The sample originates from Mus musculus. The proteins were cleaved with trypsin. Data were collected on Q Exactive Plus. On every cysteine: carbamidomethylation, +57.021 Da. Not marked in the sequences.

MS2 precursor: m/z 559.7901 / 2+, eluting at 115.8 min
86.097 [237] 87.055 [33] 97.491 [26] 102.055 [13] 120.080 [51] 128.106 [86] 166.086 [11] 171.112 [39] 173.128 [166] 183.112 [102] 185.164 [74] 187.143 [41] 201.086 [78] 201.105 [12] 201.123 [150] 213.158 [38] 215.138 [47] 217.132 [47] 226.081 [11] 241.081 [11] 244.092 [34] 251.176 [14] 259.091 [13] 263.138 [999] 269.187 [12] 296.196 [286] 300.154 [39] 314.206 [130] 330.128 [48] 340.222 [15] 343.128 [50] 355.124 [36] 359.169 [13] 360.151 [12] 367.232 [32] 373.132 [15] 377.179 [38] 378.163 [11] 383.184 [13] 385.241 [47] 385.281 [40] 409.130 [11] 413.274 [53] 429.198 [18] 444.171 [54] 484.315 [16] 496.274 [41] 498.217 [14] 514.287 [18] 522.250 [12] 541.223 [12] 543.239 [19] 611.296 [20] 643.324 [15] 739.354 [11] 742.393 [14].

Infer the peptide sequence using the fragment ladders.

Precursor record: m/z 559.7901 | charge 2+ | neutral mass 1117.566 Da.

The y-ion series, read from the C-terminus, with a start of 19.018 (water plus a proton):
y1 166.086: +147.068 = F
y2 263.138: +97.052 = P
y3 377.179: +114.041 = N
Gap from the last y ion to MH+: 741.39 = a gap, not read here

The b series goes from the N-terminus, and its starting value is a proton (1.007):
b2 201.123: +200.116 = maybe L/I + S, or T + V; order not shown
b3 314.206: +113.083 = L/I
b4 413.274: +99.068 = V
b5 484.315: +71.041 = A
b7 742.393: +258.078 = a mass that would fit E + E
The gap from the last b ion to the whole peptide (MH+, less water) is 358.17, which corresponds to a gap, not read here

These steps get as far as <200.116>LVA<258.078>NPF, leaving the gaps open. L = Leu or Ile.

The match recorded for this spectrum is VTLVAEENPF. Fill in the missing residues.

The gap of 200.116 is VT, calculated 200.116.
The gap of 258.078 is EE, calculated 258.085.
Whole peptide: calculated 1117.566 Da, measured 1117.566.

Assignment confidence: secure
Labelled peaks: 86.097 is imm. L/I; 87.055 is imm. N; 102.055 is imm. E; 120.080 is imm. F; 166.086 is y1; 171.112 is VA internal; 173.128 is a2; 183.112 is b2-H2O; 185.164 is LV-CO internal; 187.143 is TL-CO internal; 201.086 is AE internal; 201.123 is b2; 213.158 is LV internal; 215.138 is TL internal; 226.081 is EN-H2O internal; 241.081 is EE-H2O internal; 244.092 is EN internal; 259.091 is EE internal; 263.138 is y2; 296.196 is b3-H2O; 300.154 is VAE internal; 314.206 is b3; 330.128 is AEE internal; 355.124 is EEN-H2O internal; 359.169 is y3-H2O; 360.151 is y3-NH3; 373.132 is EEN internal; 377.179 is y3; 385.241 is TLVA internal; 385.281 is a4; 413.274 is b4; 429.198 is VAEE internal; 444.171 is AEEN internal; 484.315 is b5; 742.393 is b7